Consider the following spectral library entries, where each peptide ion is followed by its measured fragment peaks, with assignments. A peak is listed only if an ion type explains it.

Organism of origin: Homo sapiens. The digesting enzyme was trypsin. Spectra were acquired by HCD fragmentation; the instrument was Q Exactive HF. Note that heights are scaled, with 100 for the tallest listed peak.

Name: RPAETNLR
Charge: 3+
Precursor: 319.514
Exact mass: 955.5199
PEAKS
70.066(91) "immonium P"
74.061(65) "immonium T"
84.045(74) "immonium E-H2O"
86.097(25) "immonium L/I"
87.056(22) "immonium N"
102.055(77) "immonium E"
112.087(35) "immonium R-NH3"
157.108(10) "y1-H2O"
158.092(12) "y1-NH3"
175.119(77) "y1"
216.098(7) "internal TN"
254.161(86) "b2"
271.175(9) "y2-NH3"
288.203(59) "y2"
297.203(19) "a3"
307.187(19) "b3-H2O"
325.198(100) "b3"
385.218(24) "y3-NH3"
402.245(47) "y3"
426.245(22) "a4"
454.240(33) "b4"
503.293(31) "y4"
614.326(7) "y5-H2O"
Match confidence: 99%

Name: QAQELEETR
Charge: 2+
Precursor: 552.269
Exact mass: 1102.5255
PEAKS
84.045(54) "immonium E-H2O"
86.097(64) "immonium L/I"
101.071(71) "a1"
102.055(16) "immonium E"
112.087(17) "immonium R-NH3"
158.092(13) "y1-NH3"
172.107(32) "a2"
175.119(55) "y1"
182.092(67) "b2-H2O"
183.076(36) "b2-NH3"
200.103(31) "b2"
258.108(28) "internal QE"
276.166(86) "y2"
310.149(14) "b3-H2O"
311.134(66) "b3-NH3"
405.208(43) "y3"
440.174(19) "b4-NH3"
443.714(20) "y7-H2O²⁺"
534.252(74) "y4"
543.263(100) "precursor-H2O²⁺"
647.334(71) "y5"
776.375(46) "y6"
904.434(37) "y7"
Match confidence: 99%

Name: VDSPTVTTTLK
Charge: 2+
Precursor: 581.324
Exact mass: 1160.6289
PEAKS
84.081(49) "immonium K-NH3"
86.097(100) "immonium L/I"
129.102(49) "y1-H2O"
130.086(16) "y1-NH3"
147.113(32) "y1"
157.097(12) "internal SP-CO"
171.113(18) "internal PT-CO"
185.092(16) "internal SP"
187.108(27) "a2"
199.108(14) "internal PT"
215.102(61) "b2"
215.138(30) "internal TL"
430.756(38) "y8²⁺"
462.289(11) "y4"
465.266(22) "y9-H2O²⁺"
563.341(25) "y5"
662.409(27) "y6"
763.457(28) "y7"
860.511(21) "y8"
947.529(17) "y9"
Match confidence: 99%